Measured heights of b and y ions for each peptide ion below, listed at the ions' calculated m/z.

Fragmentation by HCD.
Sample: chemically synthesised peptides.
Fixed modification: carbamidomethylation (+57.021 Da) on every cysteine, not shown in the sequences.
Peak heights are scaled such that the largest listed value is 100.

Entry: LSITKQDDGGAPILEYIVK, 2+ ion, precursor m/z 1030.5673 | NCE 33
147.11/46 [y1] 201.12/30 [b2] 246.18/62 [y2] 314.21/14 [b3]
359.27/31 [y3] 415.26/56 [b4] 522.33/71 [y4] 543.35/9 [b5]
592.30/24 [b12²⁺] 648.84/26 [b13²⁺] 651.37/40 [y5] 671.41/38 [b6]
705.39/8 [b14²⁺] 764.46/34 [y6] 769.91/32 [b15²⁺] 786.44/25 [b7]
823.44/41 [y15²⁺] 851.44/5 [b16²⁺] 873.97/39 [y16²⁺] 901.46/33 [b8]
930.51/15 [y17²⁺] 974.03/5 [y18²⁺] 974.59/100 [y8] 1045.63/8 [y9]
1086.54/69 [b11] 1102.65/18 [y10] 1159.67/62 [y11] 1274.70/35 [y12]
1296.68/15 [b13] 1389.73/48 [y13] 1517.78/32 [y14] 1645.88/8 [y15]

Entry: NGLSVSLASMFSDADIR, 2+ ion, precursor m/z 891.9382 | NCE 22
172.07/10 [b2] 175.12/13 [y1] 285.16/47 [b3] 288.20/28 [y2]
372.19/21 [b4] 403.23/12 [y3] 471.26/13 [b5] 474.27/11 [y4]
558.29/10 [b6] 589.29/14 [y5] 671.37/11 [b7] 676.33/40 [y6]
742.41/22 [b8] 749.86/6 [y14²⁺] 806.41/4 [y15²⁺] 823.39/63 [y7]
829.44/10 [b9] 834.92/2 [y16²⁺] 954.43/35 [y8] 960.48/7 [b10]
1041.47/100 [y9] 1107.55/8 [b11] 1112.50/92 [y10] 1194.58/3 [b12]
1225.59/27 [y11] 1309.61/3 [b13] 1312.62/79 [y12] 1411.69/15 [y13]
1495.67/4 [b15] 1498.72/34 [y14] 1608.76/4 [b16]

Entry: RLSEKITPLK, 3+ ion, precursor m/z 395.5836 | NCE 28
147.11/62 [y1] 179.13/2 [y3²⁺] 229.65/2 [y4²⁺] 260.20/16 [y2]
270.19/16 [b2] 286.19/3 [y5²⁺] 307.68/7 [b5²⁺] 357.25/84 [y3]
364.23/34 [b6²⁺] 414.75/44 [b7²⁺] 458.30/93 [y4] 463.28/17 [b8²⁺]
486.27/85 [b4] 519.82/20 [b9²⁺] 571.38/41 [y5] 614.36/100 [b5]
699.48/10 [y6] 727.45/11 [b6] 828.49/18 [b7]

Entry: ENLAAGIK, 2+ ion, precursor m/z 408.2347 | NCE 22
147.11/18 [y1] 244.09/18 [b2] 260.20/9 [y2] 286.69/13 [y6²⁺]
317.22/58 [y3] 343.71/3 [y7²⁺] 357.18/5 [b3] 388.26/100 [y4]
459.29/93 [y5] 572.38/41 [y6] 686.42/5 [y7]

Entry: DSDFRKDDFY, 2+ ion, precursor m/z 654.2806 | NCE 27
182.08/48 [y1] 203.07/22 [b2] 318.09/12 [b3] 329.15/43 [y2]
432.70/27 [b7²⁺] 490.21/85 [b8²⁺] 495.74/76 [y7²⁺] 553.25/29 [y8²⁺]
563.74/100 [b9²⁺] 596.77/94 [y9²⁺] 621.26/9 [b5] 687.30/8 [y5]
749.36/11 [b6] 843.40/11 [y6] 864.38/32 [b7] 979.41/88 [b8]
990.47/18 [y7] 1105.49/12 [y8] 1126.48/29 [b9]

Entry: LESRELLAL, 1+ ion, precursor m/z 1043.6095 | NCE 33
203.14/1 [y2] 243.13/9 [b2] 330.17/3 [b3] 486.27/16 [b4]
615.31/10 [b5] 714.45/2 [y6] 728.39/6 [b6] 801.48/100 [y7]
841.48/14 [b7] 912.51/19 [b8] 930.53/80 [y8]

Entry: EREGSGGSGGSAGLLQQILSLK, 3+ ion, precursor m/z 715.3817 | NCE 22
147.11/20 [y1] 260.20/13 [y2] 286.15/1 [b2] 347.23/100 [y3]
415.26/8 [y7²⁺] 437.69/3 [b10²⁺] 460.31/31 [y4] 471.80/19 [y8²⁺]
481.20/9 [b11²⁺] 516.72/14 [b12²⁺] 528.34/7 [y9²⁺] 545.23/30 [b13²⁺]
556.86/10 [y10²⁺] 559.25/2 [b5] 573.40/16 [y5] 592.37/7 [y11²⁺]
601.77/57 [b14²⁺] 616.27/1 [b6] 658.32/35 [b15²⁺] 673.29/2 [b7]
692.91/2 [y14²⁺] 701.46/30 [y6] 722.34/17 [b16²⁺] 760.32/4 [b8]
786.37/24 [b17²⁺] 817.34/3 [b9] 829.51/60 [y7] 842.92/36 [b18²⁺]
874.36/5 [b10] 899.46/37 [b19²⁺] 942.60/48 [y8] 961.40/7 [b11]
999.52/4 [b21²⁺] 1032.43/10 [b12] 1055.68/8 [y9] 1089.46/14 [b13]
1112.70/25 [y10] 1183.74/4 [y11] 1202.54/14 [b14] 1315.62/6 [b15]
1443.68/1 [b16]